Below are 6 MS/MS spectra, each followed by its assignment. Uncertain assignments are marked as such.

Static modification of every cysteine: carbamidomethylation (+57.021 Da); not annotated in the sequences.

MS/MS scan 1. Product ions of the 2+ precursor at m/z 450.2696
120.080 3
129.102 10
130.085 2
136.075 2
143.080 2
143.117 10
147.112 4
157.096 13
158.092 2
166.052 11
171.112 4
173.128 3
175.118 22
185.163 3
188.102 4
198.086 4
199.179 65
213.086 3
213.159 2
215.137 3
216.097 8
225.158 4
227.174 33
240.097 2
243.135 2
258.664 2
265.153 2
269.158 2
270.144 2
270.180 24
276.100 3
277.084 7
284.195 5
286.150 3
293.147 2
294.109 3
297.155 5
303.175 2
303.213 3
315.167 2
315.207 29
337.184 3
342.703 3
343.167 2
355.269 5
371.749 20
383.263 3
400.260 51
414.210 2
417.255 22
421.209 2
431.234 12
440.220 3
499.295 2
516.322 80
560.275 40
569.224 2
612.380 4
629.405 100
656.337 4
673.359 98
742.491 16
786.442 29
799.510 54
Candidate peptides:
1. ILIEQQR (confidence 0.98)
Calculated monoisotopic mass: 898.5236 Da | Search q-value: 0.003 | Taxon: Caenorhabditis elegans
Annotation: 158.092 = y(1)-NH3, 175.118 = y(1), 199.179 = a(2), 227.174 = b(2), 286.150 = y(2)-NH3, 303.175 = y(2), 337.184 = y(5)^2, 414.210 = y(3)-NH3, 431.234 = y(3), 560.275 = y(4), 656.337 = y(5)-NH3, 673.359 = y(5), 786.442 = y(6)

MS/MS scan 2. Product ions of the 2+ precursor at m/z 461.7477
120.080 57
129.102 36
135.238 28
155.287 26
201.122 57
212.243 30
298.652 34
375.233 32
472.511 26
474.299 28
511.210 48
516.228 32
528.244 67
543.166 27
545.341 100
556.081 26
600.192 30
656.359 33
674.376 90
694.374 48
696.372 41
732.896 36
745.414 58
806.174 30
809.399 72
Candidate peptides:
1. IDASELFK (confidence 0.70)
2. something else (confidence 0.30)
Annotation: 120.080 = Imm-F, 129.102 = y(1)-H2O, 201.122 = a(2), 516.228 = b(5), 694.374 = y(6), 809.399 = y(7)

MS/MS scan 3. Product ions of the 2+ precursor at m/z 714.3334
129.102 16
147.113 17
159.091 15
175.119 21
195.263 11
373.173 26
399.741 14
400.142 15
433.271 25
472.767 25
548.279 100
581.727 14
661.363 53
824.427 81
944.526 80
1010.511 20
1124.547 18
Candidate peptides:
1. ESSNWYLPFER (confidence 0.99)
Calculated monoisotopic mass: 1426.6517 Da | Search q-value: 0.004 | Taxon: Caenorhabditis elegans
Annotation: 159.091 = Imm-W, 175.119 = y(1), 400.142 = b(4)-H2O, 548.279 = y(4), 661.363 = y(5), 824.427 = y(6), 1010.511 = y(7), 1124.547 = y(8)

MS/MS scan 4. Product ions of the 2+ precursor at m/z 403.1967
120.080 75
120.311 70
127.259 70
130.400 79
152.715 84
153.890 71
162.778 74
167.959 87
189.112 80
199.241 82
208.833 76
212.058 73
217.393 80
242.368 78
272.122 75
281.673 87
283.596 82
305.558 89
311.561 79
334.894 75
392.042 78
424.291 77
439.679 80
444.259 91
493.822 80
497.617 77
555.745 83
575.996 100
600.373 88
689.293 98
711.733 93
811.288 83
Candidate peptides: unknown

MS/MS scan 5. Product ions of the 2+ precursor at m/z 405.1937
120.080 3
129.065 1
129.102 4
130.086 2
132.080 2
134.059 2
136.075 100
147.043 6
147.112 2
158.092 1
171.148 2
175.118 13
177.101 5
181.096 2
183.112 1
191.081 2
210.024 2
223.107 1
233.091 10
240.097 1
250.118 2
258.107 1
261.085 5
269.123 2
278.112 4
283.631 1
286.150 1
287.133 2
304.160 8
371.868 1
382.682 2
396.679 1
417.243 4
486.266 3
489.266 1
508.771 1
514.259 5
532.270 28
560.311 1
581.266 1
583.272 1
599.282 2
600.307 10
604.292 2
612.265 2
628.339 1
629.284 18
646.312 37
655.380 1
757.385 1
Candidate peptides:
1. GGYDLER (confidence 0.65)
2. something else (confidence 0.35)
Annotation: 136.075 = Imm-Y, 158.092 = y(1)-NH3, 175.118 = y(1), 250.118 = a(3), 278.112 = b(3), 286.150 = y(2)-H2O, 287.133 = y(2)-NH3, 304.160 = y(2), 396.679 = prec-NH3^2, 417.243 = y(3), 514.259 = y(4)-H2O, 532.270 = y(4)

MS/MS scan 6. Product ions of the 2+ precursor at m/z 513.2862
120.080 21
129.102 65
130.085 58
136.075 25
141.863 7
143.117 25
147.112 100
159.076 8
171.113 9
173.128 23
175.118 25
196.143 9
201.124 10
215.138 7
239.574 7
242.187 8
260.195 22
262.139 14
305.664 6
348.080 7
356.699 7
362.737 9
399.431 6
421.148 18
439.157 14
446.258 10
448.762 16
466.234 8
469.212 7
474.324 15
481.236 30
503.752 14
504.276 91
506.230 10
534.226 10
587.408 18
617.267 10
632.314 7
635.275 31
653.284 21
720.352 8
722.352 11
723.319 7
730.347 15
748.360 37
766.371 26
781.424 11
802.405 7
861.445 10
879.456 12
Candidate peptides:
1. EGDHITLLK (confidence 0.98)
Calculated monoisotopic mass: 1024.5553 Da | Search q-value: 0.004 | Taxon: Caenorhabditis elegans
Annotation: 129.102 = y(1)-H2O, 130.085 = y(1)-NH3, 147.112 = y(1), 159.076 = a(2), 215.138 = internal IT, 242.187 = y(2)-H2O, 260.195 = y(2), 362.737 = y(6)^2, 421.148 = b(4)-H2O, 439.157 = b(4), 448.762 = y(8)^2, 474.324 = y(4), 504.276 = prec-H2O^2, 534.226 = b(5)-H2O, 587.408 = y(5), 635.275 = b(6)-H2O, 653.284 = b(6), 748.360 = b(7)-H2O, 766.371 = b(7), 861.445 = b(8)-H2O, 879.456 = b(8)

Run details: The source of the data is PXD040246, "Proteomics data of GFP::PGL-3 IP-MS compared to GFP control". Taxon: Caenorhabditis elegans. Experimental condition: material: embryos; treatment: heat stress (26 °C); extract: GFP-Trap immunoprecipitation. Digestion protease: trypsin. Tandem mass spectra were obtained on Orbitrap Exploris 480 by means of HCD fragmentation.